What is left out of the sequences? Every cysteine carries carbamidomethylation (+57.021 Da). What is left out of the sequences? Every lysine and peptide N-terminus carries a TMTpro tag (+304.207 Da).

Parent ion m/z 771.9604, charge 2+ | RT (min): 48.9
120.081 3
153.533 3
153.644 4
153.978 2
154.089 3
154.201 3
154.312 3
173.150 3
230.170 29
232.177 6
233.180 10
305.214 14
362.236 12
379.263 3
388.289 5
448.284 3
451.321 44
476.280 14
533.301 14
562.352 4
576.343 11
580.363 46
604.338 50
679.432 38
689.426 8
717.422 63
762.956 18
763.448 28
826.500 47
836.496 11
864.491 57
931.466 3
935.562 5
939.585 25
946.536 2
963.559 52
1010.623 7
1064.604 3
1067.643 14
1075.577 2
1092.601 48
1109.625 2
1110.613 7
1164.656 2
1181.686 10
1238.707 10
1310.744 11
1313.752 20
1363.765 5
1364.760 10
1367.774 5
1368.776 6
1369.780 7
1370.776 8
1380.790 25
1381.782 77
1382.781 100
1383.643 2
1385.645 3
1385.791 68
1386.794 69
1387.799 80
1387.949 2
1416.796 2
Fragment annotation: 451.32 = y1 | 580.36 = y2 | 679.43 = y3 | 826.50 = y4 | 939.59 = y5 | 1010.62 = y6 | 1067.64 = y7 | 1181.69 = y8 | 362.24 = b1 | 476.28 = b2 | 533.30 = b3 | 604.34 = b4 | 717.42 = b5 | 864.49 = b6 | 963.56 = b7 | 1092.60 = b8 | 562.35 = y2-18 | 1164.66 = y8-17 | 946.54 = b7-17 | 1075.58 = b8-17 | 448.28 = a2 | 576.34 = a4 | 689.43 = a5 | 836.50 = a6 | 935.56 = a7 | 1064.60 = a8 | 762.96 = prec-18^2 | 763.45 = prec-17^2 | 120.08 = F immonium | 305.21 = tag ion
Match: GNGALFVEK, probability 99%
PTMs: only the fixed ones; Elemental formula: C58[13C]14H117N13[15N]4O19; Calculated monoisotopic mass: 1541.9063 Da; Mass error: -0.0 ppm; Explained intensity: 52%; Cleavages seen: 8 of 8; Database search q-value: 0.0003; Measured neutral mass: 1541.906 Da; Cleavage: one end was not made by the enzyme

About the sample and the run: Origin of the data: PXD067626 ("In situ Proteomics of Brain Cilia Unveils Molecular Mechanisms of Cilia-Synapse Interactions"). Organism(s): Mus musculus. Experimental condition: extract: streptavidin-enriched biotinylated proteins; fraction: fraction 7. The digestion used trypsin. Precursor fragmentation: HCD.